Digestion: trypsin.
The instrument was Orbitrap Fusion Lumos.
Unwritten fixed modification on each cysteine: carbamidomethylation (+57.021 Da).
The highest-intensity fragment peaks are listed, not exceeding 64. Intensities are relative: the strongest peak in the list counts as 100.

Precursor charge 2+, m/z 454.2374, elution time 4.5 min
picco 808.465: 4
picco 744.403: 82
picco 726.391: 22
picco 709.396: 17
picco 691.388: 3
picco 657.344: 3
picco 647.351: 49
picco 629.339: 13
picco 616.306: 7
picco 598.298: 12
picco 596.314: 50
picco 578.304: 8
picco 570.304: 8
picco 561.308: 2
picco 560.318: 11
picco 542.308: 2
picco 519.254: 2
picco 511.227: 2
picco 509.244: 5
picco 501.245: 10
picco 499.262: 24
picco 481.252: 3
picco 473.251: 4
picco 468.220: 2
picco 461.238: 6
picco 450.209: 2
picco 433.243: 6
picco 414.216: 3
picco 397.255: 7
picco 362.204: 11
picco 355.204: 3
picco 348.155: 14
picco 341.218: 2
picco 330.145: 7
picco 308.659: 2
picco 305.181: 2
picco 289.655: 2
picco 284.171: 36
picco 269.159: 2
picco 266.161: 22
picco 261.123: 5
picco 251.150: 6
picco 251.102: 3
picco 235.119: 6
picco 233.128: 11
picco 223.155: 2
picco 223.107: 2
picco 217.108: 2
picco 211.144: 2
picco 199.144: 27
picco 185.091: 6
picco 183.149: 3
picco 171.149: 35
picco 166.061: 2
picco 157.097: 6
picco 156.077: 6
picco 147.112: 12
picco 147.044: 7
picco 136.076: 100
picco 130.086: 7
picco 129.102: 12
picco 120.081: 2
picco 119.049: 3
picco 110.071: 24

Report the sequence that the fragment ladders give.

The precursor sits at m/z 454.2374 with charge 2+, so the neutral mass is 906.460 Da.

Starting from water plus a proton (19.018), the y series reads from the C-terminus:
y1 147.112: +128.094 = K
y2 284.171: +137.059 = H
y3 397.255: +113.084 = L/I
y4 560.318: +163.063 = Y
y5 647.351: +87.033 = S
y6 744.403: +97.052 = P
From: last y ion; to: whole peptide (MH+); difference: 163.06 = Y

For the b series, read from the N-terminus and start from a proton (1.007):
b2 261.123: +260.116 = perhaps L/I + M(+15.99), or P + Y (order unknown)
b3 348.155: +87.032 = S

The spectrum is assigned to YPSYIHK, calculated mass 906.460 Da. The steps do not tell L from I, so the letters chosen there are not shown by the ladders.

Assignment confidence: 99%
Ions assigned:
m/z 136.076: Imm-Y
m/z 744.403: y6
m/z 647.351: y5
m/z 284.171: y2
m/z 110.071: Imm-H
m/z 266.161: y2-H2O
m/z 726.391: y6-H2O
m/z 348.155: b3
m/z 629.339: y5-H2O
m/z 129.102: y1-H2O
m/z 598.298: int PSYIH
m/z 147.112: y1
m/z 233.128: a2
m/z 560.318: y4
m/z 501.245: int SYIH
m/z 397.255: y3
m/z 330.145: b3-H2O
m/z 130.086: y1-NH3
m/z 185.091: int PS
m/z 461.238: int PSYI
m/z 251.150: int IH
m/z 157.097: int PS-CO
m/z 261.123: b2
m/z 414.216: int YIH
m/z 251.102: int SY
m/z 542.308: y4-H2O
m/z 223.107: int SY-CO
m/z 223.155: int IH-CO